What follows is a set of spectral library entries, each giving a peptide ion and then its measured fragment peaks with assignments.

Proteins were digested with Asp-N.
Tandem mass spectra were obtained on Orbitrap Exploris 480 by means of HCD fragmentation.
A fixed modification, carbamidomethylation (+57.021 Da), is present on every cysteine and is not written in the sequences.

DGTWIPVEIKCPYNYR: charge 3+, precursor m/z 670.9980
123.457 6
129.103 66
130.050 11
130.066 12
147.077 21
159.092 100 immonium W
168.555 7
169.134 48 PV-CO internal
173.056 8 b(2)
175.119 13 y(1)
182.045 21
187.087 8
197.129 36 PV internal
200.140 14
201.124 9 VE-CO internal
210.088 6
225.102 9
228.098 17
229.118 10 VE internal
235.108 9
246.110 8 a(3)
256.093 10 b(3)-H2O
260.141 9 TW-CO internal
270.123 9 TW-H2O internal
272.177 21
274.104 22 b(3)
288.135 16 TW internal
326.171 71 PVE internal
389.182 7
411.261 11
414.179 14
432.188 9
439.256 18 IPVE internal
442.173 33 b(4)-H2O
449.912 7
500.738 13 y(7)++
510.242 7
555.258 8 b(5)-H2O
613.789 8
613.919 7
621.801 14 y(9)++
673.185 7
712.339 59 y(5)
719.863 98 y(11)++
750.206 7
763.071 7
776.406 15 y(12)++
776.906 20 y(12)++ isotope
872.376 74 y(6)
1000.471 46 y(7)
1113.552 40 y(8)
1242.600 29 y(9)
1342.667 8
1438.724 11 y(11)
1439.728 13 y(11) isotope
Estimated confidence: very strong

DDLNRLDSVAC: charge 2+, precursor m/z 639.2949
120.081 31
129.066 4
129.102 46
133.043 14 immonium C(cam)
136.076 7
141.103 4
156.077 12
157.061 3
159.077 3
159.092 3
162.022 13
179.049 100 y(1)
187.108 2 SV internal
199.108 3
205.134 3
207.682 2
216.412 2
217.082 4
226.119 2
226.155 9
227.103 3
231.062 2 b(2)
244.094 3
250.086 50 y(2)
284.125 2
399.153 3
408.579 2
465.936 4
499.113 2
508.437 2
524.235 2
529.581 2
589.806 2
602.302 3
605.436 3
609.459 3
614.290 6 b(5)
614.349 3
615.467 3
620.183 4
620.331 2
621.813 3
623.041 3
623.183 2
626.576 2
626.951 2
635.833 2
636.526 3
646.347 2
659.341 3
680.316 3
683.640 4
693.350 4
697.357 4
700.069 3
700.377 4
705.770 3
708.378 3
711.131 3
711.374 3
716.531 3
718.370 5
720.395 3
727.376 4 b(6)
736.391 4
739.374 3
739.660 3
745.661 3
749.391 3
756.405 4
758.405 3
764.557 3
768.222 3
784.008 4
818.417 3
842.399 21 b(7)
869.491 4
911.421 15 b(8)-H2O
921.150 5
929.433 28 b(8)
934.442 4 y(8)
970.505 3
982.493 4
1000.506 31 a(9)
1028.501 20 b(9)
1055.528 3
1071.545 19 a(10)
1099.538 22 b(10)
Estimated confidence: very strong

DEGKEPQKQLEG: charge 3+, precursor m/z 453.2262
129.102 85
130.050 4
133.061 4
136.040 3
139.051 4
141.103 3
154.050 5
157.061 7
169.098 4
169.134 3
172.061 6
181.061 45
182.046 2
185.056 5
186.124 40
187.071 45 y(2)-H2O
195.113 10
197.129 3
199.071 19
200.055 3
205.082 5 y(2)
209.093 3
213.124 5
215.139 3
217.082 100 a(2)
225.124 3
226.119 14
239.151 5
240.135 7
242.151 3
243.134 4
245.077 28 b(2)
257.162 5
266.549 2
280.129 3
286.141 5
297.156 13 EGK-H2O internal
315.166 24 EGK internal
337.152 6
337.188 3
354.214 14 PQK internal
364.192 4
370.245 4 KQL internal
398.720 3
400.221 5 y(7)++
408.189 3
412.217 3 GKEP internal
419.240 3
419.574 4
426.200 6
428.573 8
430.196 3 b(4)
430.915 3
432.753 5
441.265 6
446.751 3
455.262 6
464.177 3
464.263 2
465.245 6
473.225 2
482.271 9 PQKQ internal
499.286 4 KQLE internal
505.787 4
508.283 2
510.777 6
511.750 4 b(9)-H2O++
512.244 4 b(9)-NH3++
519.782 5 y(9)-H2O++
520.753 4 b(9)++
522.273 4
526.297 2
540.280 5
541.230 4 b(5)-H2O
547.806 2
548.792 4 y(10)-NH3++
557.301 6 y(10)++
559.236 12 b(5)
567.364 4
574.321 13 y(5)
593.304 7
595.358 13 PQKQL internal
611.318 4
633.864 3
650.372 2
668.376 4
689.370 2
696.407 3
706.390 5
724.398 11 PQKQLE internal
764.392 5
778.423 4
779.412 4
781.422 5 y(7)-H2O
784.351 3 b(7)
796.434 4
799.430 21 y(7)
892.461 2
909.517 5
912.444 3 b(8)
Estimated confidence: very strong